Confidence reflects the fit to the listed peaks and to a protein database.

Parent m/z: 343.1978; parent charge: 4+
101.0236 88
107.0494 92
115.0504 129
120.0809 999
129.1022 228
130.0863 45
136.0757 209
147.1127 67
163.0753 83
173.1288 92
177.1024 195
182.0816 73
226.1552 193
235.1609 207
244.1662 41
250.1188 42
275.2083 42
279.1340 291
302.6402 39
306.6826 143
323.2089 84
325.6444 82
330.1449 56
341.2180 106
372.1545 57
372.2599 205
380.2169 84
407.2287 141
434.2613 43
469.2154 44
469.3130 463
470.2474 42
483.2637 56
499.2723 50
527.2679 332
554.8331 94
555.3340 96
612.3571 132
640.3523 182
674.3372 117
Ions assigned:
147.11,y(1) +K
275.21,y(2) +K
372.26,y(3) +P
469.31,y(4) +P
235.16,y(4)^2
554.83,y(12)^2
115.05,b(2) +GG
674.34,b(8)
129.10,y(1)-18
130.09,y(1)-17
226.16,int(PK)
323.21,int(PPK)
120.08,immonium F
555.33,y(12)^2 iso1
Possible peptides:
- GGFGAR[+14.0157]GGGGLPPKK (confidence 0.99)
Calculated mass: 1368.7626 Da
Precursor mass error: -0.4 ppm
Intensity explained: 52%
Protein: Probable ATP-dependent RNA helicase DDX17 (DDX17, Q92841)
Position in protein: 95-109

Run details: The sample was sourced from Homo sapiens. Proteolysis was carried out with trypsin. The technique used to fragment the peptides was HCD.